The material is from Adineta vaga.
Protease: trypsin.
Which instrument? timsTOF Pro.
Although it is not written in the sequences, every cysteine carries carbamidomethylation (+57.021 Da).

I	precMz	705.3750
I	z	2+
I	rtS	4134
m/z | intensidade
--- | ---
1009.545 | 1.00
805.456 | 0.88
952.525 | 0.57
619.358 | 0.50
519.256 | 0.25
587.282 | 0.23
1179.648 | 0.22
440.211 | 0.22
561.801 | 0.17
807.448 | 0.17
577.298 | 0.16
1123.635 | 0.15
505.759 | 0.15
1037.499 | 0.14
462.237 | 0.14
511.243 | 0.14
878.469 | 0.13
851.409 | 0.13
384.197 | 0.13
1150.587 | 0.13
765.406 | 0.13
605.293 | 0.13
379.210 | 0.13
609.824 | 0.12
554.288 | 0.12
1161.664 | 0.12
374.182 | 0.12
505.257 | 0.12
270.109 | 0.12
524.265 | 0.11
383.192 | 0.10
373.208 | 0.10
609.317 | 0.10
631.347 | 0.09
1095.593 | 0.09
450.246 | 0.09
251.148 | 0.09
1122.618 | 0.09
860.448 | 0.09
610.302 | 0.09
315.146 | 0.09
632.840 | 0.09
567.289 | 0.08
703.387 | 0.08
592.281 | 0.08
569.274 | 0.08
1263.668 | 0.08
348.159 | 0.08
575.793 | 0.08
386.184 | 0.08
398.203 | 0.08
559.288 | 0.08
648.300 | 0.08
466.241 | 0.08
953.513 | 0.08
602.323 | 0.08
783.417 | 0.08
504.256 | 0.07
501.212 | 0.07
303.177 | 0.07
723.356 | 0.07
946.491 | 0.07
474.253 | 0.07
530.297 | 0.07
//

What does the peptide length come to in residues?
13 residues.

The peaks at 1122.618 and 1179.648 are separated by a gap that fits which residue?
The peaks are 57.030 apart, matching glycine (G) with residue mass 57.021.

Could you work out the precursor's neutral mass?
Neutral mass: 1408.735 Da; formula: (m/z − 1.00728) × 2.

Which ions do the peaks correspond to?
  619.358 y5
  805.456 y7 +VS
  952.525 y8 +F
  1009.545 y9 +G
  1122.618 y10 +L
  1179.648 y11 +G
  605.293 b6
  602.323 y5-NH3
  1263.668 y12-NH3
  270.109 b3-H2O
  383.192 b4-H2O
  440.211 b5-H2O
  587.282 b6-H2O
  577.298 a6

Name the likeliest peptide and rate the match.
ETGLGFVSPYLAR, probability 0.99

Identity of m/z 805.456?
The signal at m/z 805.456 corresponds to y7, namely the last 7 residues (VSPYLAR), charge 1+.

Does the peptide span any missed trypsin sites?
None were missed.